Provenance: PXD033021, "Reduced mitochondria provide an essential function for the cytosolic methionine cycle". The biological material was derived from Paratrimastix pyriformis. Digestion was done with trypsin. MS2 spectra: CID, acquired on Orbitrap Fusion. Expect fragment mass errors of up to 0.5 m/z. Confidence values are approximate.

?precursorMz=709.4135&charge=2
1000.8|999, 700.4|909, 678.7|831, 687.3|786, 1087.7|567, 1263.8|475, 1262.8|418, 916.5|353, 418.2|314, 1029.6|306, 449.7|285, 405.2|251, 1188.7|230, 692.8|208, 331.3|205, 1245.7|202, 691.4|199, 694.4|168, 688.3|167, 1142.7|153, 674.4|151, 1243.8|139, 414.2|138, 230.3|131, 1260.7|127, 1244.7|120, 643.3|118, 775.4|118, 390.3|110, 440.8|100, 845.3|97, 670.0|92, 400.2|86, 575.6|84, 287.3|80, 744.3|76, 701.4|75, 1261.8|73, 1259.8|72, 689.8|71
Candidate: (+229.16)-TSPQTTALLTR
Certainty: 99%
Calculated mass: 1416.8139 Da; Mass error: -1.0 ppm; Matched intensity: 48%; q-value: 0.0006; Source protein: Lariat debranching enzyme (PAPYR_2422, A0ABQ8UQE0); Protein positions: 393-403; Neutral mass: 1416.812 Da; Residues the ladder does not order: P3-Q4
Explained peaks:
- y5^2, 287.3
- b1, 331.3
- a2, 390.3
- b2-H2O, 400.2
- b2, 418.2
- b4, 643.3
- y6, 674.4
- parent-H2O^2, 700.4
- b5, 744.3
- y7, 775.4
- b7, 916.5
- y9, 1000.8
- b8, 1029.6
- y10, 1087.7
- b9, 1142.7
- b10, 1243.8
- b10 isotope, 1244.7